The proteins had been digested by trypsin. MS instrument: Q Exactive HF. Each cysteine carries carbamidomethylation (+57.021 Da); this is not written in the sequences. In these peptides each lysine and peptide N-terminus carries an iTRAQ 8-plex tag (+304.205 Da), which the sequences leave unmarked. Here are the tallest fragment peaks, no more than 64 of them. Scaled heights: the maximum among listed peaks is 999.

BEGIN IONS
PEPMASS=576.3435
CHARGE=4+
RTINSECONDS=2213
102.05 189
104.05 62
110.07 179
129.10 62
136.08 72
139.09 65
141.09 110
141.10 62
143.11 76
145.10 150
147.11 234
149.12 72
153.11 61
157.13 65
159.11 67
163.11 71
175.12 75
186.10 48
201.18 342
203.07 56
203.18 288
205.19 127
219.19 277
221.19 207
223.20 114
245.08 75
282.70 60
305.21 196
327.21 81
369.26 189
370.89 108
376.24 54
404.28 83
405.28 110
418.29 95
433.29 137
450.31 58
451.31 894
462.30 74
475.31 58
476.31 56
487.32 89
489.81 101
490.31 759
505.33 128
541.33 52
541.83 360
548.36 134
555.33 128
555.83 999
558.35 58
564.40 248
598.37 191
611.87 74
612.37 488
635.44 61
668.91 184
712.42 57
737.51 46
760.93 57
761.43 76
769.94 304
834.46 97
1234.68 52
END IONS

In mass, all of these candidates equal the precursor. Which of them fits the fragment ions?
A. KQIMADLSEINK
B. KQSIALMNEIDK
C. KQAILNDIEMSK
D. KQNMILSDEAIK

Option D. Matched b and y ions: 4 for A, 4 for B, 4 for C and 14 for D.

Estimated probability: 0.99
What each peak is: 555.83 -> b4^2, 451.31 -> y1, 490.31 -> b3^2, 612.37 -> b5^2, 769.94 -> b8^2, 564.40 -> y2, 305.21 -> tag ion, 369.26 -> b1^2, 102.05 -> immonium E, 668.91 -> b6^2, 433.29 -> b2^2, 834.46 -> b9^2, 761.43 -> b8-NH3^2, 245.08 -> int DE, 104.05 -> immonium M, 635.44 -> y3, 282.70 -> y2^2, 760.93 -> b8-H2O^2, 712.42 -> b7^2, 203.07 -> int SD, 737.51 -> b1